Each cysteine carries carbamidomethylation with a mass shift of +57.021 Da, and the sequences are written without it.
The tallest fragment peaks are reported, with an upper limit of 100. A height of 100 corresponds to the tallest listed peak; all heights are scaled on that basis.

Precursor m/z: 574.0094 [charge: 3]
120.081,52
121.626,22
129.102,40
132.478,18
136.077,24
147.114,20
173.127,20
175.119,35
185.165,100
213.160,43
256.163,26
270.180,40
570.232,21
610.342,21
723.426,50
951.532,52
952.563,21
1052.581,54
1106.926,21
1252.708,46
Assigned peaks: y1 +R at 175.119, y5 at 610.342, y6 +L at 723.426, y8 +DI at 951.532, y9 +T at 1052.581, y11 +SL at 1252.708, b2 +LV at 213.160, b3 +G at 270.180, a2 at 185.165, int(VGV) at 256.163
Peptide: LVGVVSLTDILNLHAR, 0.99
Modified residues: none; Chemical formula: C77H134N22O22; Monoisotopic mass: 1719.0043 Da; Mass error: +1.2 ppm; Share of listed intensity explained: 64%; Bonds covered: 8 of 15; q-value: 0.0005; Measured neutral mass: 1719.006 Da; Residues whose order the peaks leave open: L1-V2, S6-L7, D9-I10, N12-A15

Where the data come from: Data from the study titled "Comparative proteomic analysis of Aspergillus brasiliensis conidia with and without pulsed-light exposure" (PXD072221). The sample comes from Aspergillus brasiliensis CBS 101740. Conditions of this sample: strain: CBS 101740; material: conidia; treatment: pulsed light; dose: 1.24 J/cm2. Digestion enzyme: trypsin. Instrument = Q Exactive HF.